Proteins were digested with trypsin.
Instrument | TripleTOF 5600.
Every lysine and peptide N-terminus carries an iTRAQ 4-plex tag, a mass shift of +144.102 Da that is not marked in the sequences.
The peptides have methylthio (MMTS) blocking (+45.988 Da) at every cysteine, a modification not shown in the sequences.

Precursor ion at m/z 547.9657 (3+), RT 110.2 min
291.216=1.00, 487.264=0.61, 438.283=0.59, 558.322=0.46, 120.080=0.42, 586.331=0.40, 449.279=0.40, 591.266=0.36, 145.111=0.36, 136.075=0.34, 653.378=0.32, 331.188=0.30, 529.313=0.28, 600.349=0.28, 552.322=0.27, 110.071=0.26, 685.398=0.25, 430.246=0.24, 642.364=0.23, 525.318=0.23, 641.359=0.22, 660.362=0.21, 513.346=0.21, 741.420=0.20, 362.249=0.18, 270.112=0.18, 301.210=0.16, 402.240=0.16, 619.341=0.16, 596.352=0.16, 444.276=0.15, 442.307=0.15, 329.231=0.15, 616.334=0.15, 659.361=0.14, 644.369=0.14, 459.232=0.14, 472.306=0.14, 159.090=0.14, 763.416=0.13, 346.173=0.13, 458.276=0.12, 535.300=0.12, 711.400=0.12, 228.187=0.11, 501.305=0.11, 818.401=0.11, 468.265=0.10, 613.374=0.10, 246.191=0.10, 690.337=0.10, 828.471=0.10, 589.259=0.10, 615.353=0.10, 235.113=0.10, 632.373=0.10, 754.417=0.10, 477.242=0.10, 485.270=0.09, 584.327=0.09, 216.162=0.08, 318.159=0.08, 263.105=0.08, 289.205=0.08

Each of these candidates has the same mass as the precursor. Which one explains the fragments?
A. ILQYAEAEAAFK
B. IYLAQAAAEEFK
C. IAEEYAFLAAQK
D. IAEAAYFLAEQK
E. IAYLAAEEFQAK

Pick D, IAEAAYFLAEQK. Tally of matched b and y ions: 2 for A, 2 for B, 3 for C, 6 for D and 3 for E.

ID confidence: confident
Annotated peaks: y1+ at 291.216 | b2+ at 329.231 | b3+ at 458.276 | b4+ at 529.313 | b5+ at 600.349 | b6+ at 763.416 | immonium F at 120.080 | immonium Y at 136.075 | tag ion at 145.111